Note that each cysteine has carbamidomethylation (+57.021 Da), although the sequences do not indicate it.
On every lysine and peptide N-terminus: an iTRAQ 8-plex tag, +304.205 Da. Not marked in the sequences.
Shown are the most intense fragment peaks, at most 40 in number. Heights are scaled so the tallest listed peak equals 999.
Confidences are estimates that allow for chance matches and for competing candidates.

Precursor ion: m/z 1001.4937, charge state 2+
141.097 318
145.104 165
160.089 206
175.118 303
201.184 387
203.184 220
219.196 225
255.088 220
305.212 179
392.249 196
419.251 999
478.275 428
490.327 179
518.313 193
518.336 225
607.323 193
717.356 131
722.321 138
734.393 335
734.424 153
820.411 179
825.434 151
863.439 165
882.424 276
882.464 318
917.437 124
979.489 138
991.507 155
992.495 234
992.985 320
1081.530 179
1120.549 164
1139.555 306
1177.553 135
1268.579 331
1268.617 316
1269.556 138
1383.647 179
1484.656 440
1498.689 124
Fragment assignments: y1 175.118; whole tag 305.212; b1 419.251; y4 478.275; a2 490.327; y5 607.323; b4 734.393; y7 825.434; b5 863.439; y8 882.464; b6 991.507; prec-H2O²⁺ 992.495; prec-NH3²⁺ 992.985; b7 1120.549; y10 1139.555; b8 1177.553; y11 1268.579; y13 1484.656
Match: NVTDEQEGFAEGFVR
Conf.: 0.99
Could also be: none in contention
Chemical formula: C80[13C]7H132N23[15N]O30
Theoretical neutral mass: 2000.9746 Da
Precursor error: -0.9 ppm
Share of listed intensity explained: 55%
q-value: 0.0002
Protein match: Transcription factor Jun (Jun, P05627)
Order taken from the database: T3-D4, F9-A10, G12-V14

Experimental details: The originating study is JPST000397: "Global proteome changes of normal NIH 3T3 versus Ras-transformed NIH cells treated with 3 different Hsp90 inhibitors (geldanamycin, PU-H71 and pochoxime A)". Sample origin: Mus musculus. Conditions of this sample: material: cultured fibroblast cells; time: 24 h treatment; medium: DMEM with 10% fetal bovine serum; mixed in run: normal NIH-3T3 and Ras-transformed NIH-3T3 cells treated with vehicle (DMSO), geldanamycin, PU-H71 or pochoxime A. Peptides were generated by digestion with trypsin. The mass spectrometer was TripleTOF 5600.